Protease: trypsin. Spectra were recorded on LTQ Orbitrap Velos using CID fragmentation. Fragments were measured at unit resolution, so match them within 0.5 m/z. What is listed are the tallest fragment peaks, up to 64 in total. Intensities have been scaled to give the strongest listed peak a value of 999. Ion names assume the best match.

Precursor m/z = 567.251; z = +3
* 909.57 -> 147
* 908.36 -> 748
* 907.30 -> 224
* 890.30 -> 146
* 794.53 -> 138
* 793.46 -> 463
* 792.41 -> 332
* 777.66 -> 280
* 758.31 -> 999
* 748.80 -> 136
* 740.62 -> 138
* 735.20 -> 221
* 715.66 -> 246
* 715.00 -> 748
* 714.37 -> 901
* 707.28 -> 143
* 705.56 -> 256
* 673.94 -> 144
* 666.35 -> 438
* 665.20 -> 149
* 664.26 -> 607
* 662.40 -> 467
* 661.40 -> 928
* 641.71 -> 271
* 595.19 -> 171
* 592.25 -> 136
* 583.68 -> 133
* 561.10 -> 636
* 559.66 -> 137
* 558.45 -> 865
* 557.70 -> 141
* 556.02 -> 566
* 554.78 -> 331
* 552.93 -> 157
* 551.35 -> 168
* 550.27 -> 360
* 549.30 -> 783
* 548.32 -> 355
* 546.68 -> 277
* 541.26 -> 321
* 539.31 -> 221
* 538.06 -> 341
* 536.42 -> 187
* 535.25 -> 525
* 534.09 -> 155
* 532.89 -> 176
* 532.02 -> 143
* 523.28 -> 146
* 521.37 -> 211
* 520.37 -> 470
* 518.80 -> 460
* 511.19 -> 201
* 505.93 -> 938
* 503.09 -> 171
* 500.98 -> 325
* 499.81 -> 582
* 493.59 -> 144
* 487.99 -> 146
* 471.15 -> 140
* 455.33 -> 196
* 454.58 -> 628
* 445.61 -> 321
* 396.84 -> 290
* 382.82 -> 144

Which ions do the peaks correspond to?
[(758.31, "y14++"), (661.40, "b7+"), (908.36, "y8+"), (454.58, "b9++ or y8++"), (664.26, "y6+"), (535.25, "y5+"), (520.37, "y9++"), (662.40, "b7+ M+1"), (793.46, "y7+"), (518.80, "b10++"), (548.32, "b6+"), (792.41, "b8+"), (396.84, "b8++"), (705.56, "b13++"), (536.42, "y5+ M+1"), (665.20, "y6+ M+1"), (794.53, "y7+ M+1")]

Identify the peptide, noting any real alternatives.
KGAYGALMDEEDEGSK 99%

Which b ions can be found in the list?
b6, b7, b8, b10 and b13.

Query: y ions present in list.
y5, y6, y7, y8, y9 and y14.